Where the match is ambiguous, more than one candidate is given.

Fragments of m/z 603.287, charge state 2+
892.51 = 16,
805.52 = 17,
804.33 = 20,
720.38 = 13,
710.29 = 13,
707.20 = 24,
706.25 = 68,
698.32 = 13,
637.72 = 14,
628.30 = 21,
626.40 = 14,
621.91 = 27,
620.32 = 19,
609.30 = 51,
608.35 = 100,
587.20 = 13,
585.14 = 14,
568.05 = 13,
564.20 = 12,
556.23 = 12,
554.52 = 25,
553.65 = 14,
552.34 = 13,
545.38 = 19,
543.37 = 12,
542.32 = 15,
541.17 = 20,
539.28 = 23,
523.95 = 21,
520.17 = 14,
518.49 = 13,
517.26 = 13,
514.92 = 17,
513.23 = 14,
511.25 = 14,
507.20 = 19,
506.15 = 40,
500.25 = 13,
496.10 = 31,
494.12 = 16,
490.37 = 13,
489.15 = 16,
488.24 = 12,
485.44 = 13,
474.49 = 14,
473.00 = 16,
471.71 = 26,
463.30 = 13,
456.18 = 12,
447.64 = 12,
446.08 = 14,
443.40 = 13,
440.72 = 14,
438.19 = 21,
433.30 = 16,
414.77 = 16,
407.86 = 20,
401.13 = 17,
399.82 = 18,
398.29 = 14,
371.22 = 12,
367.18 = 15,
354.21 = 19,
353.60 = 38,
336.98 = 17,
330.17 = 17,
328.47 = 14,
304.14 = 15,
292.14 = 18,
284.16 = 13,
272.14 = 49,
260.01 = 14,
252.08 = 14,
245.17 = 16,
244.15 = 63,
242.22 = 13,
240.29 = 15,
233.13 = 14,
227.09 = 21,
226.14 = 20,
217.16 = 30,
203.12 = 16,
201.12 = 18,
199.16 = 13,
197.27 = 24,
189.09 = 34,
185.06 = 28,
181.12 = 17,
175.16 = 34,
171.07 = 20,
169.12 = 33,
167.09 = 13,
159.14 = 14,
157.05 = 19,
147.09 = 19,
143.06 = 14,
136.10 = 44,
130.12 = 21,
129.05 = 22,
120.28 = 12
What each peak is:
  175.16 y1 +R
  272.14 y2 +P
  496.10 y4 +GS(ph)
  609.30 y5 +L
  706.25 y6 +P
  353.60 y6++
  217.16 b2 +SE
  304.14 b3 +S
  401.13 b4 +P
  500.25 b5 +V
  710.29 b7 +PL
  398.29 y4-H3PO4
  511.25 y5-H3PO4
  608.35 y6-H3PO4
  199.16 b2-H2O
  189.09 a2
  707.20 y6 13C
Top candidate: SESPVPLGS(ph)PR
Chance of being right: 99%
Modifications: phosphorylation on S9
Elemental formula: C48H81N14O20P
Theoretical neutral mass: 1204.5489 Da
Matched intensity: 27%
Bond coverage: 8 of 10
Measured neutral mass: 1204.559 Da
Order not fixed by the main ion series: S1-E2, G8-S9

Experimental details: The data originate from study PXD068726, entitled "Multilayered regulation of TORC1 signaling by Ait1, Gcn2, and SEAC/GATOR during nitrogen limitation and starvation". Source species: Saccharomyces cerevisiae. Cleavage enzyme: trypsin. Note that the instrument was Orbitrap Fusion Lumos. Fragment m/z values are accurate only to about 0.5.